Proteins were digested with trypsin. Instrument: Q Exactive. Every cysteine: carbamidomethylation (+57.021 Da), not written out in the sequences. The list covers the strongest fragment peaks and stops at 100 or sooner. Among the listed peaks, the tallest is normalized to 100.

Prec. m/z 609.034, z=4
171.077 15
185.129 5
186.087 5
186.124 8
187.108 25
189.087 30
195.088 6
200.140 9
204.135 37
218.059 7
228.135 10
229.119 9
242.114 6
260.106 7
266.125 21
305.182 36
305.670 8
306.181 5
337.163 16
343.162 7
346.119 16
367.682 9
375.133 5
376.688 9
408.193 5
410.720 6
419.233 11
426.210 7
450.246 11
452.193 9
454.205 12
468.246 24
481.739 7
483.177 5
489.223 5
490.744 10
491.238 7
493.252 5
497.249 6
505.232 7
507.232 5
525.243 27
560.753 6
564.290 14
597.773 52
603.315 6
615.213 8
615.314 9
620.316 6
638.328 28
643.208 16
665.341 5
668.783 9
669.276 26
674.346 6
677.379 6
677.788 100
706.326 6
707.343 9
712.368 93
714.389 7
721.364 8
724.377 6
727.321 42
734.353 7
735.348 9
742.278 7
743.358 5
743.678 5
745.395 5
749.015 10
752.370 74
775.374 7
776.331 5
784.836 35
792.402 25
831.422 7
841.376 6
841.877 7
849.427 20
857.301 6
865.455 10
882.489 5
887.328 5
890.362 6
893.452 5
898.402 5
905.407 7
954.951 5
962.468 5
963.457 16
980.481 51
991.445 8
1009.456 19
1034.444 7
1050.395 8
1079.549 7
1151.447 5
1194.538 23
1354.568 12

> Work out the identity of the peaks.
204.14 = y2, 305.18 = y3, 468.25 = y4, 615.31 = y5, 712.37 = y6, 849.43 = y7, 1009.46 = y8, 505.23 = y8(2+), 1194.54 = y10, 597.77 = y10(2+), 1354.57 = y11, 677.79 = y11(2+), 452.19 = y11(3+), 727.32 = y12(2+), 784.84 = y13(2+), 841.38 = y14(2+), 898.40 = y15(2+), 706.33 = y18(3+), 749.02 = y20(3+), 189.09 = b2, 454.21 = b5, 525.24 = b6, 638.33 = b7, 752.37 = b8, 376.69 = b8(2+), 865.46 = b9, 980.48 = b10, 490.74 = b10(2+), 1079.55 = b11, 186.12 = y2-H2O, 187.11 = y2-NH3, 831.42 = y7-H2O, 991.45 = y8-H2O, 560.75 = y9-NH3(2+), 668.78 = y11-H2O(2+), 669.28 = y11-NH3(2+), 171.08 = b2-H2O, 242.11 = b3-H2O, 507.23 = b6-H2O, 734.35 = b8-H2O, 735.35 = b8-NH3, 367.68 = b8-H2O(2+), 962.47 = b10-H2O, 963.46 = b10-NH3, 481.74 = b10-H2O(2+), 426.21 = a5, 497.25 = a6, 724.38 = a8, 185.13 = int AL, 186.09 = int GQ, 195.09 = int GH, 200.14 = int LN-CO, 218.06 = int CG, 228.14 = int LN, 229.12 = int LD, 260.11 = int VC, 266.13 = int AGH, 337.16 = int AGHA, 343.16 = int NLD, 346.12 = int CGQ, 375.13 = int DVC, 408.19 = int PFY, 483.18 = int GQCH, 306.18 = y3 iso1, 491.24 = b10(2+) iso1, 841.88 = y14(2+) iso1

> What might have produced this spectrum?
STAGHALNLDVCGQCHPFYTGK, 0.99

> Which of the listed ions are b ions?
b2, b5, b6, b7, b8, b9, b10 and b11.